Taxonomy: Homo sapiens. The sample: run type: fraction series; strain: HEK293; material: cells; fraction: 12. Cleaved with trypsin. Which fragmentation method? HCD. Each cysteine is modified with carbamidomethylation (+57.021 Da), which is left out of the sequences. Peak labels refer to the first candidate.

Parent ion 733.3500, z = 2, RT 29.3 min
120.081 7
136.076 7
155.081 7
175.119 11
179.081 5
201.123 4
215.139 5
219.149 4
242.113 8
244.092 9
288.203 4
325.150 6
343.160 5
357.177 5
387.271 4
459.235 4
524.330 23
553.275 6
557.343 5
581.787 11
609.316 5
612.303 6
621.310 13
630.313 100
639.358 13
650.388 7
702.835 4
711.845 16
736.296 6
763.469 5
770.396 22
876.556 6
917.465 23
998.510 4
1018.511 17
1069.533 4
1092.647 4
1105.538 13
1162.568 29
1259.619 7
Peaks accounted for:
- y1 +R, 175.119
- y2 +L, 288.203
- y3 +V, 387.271
- y4 +H, 524.330
- y5 +D, 639.358
- y6 +M, 770.396
- y7 +F, 917.465
- y7++, 459.235
- y8 +T, 1018.511
- y9 +S, 1105.538
- y9++, 553.275
- y10 +G, 1162.568
- y10++, 581.787
- y11 +P, 1259.619
- y11++, 630.313
- y11-H2O++, 621.310
- a1, 179.081
- internal PG, 155.081
- internal PGS, 242.113
- internal PGST, 343.160
- immonium F, 120.081
- immonium Y, 136.076
Ranking:
1. [Carbamyl]-YPGSTFMDHVLR - firm, 99%
PTMs: carbamylation on the N-terminus; Elemental formula: C65H96N18O19S; Calculated mass: 1464.6820 Da; Precursor error: +2.4 ppm; Intensity explained: 76%; Backbone bonds with an ion: 11 of 11; Protein: ATP-citrate synthase (ACLY, P53396); Protein's organism: Homo sapiens; Residues the ladder does not order: none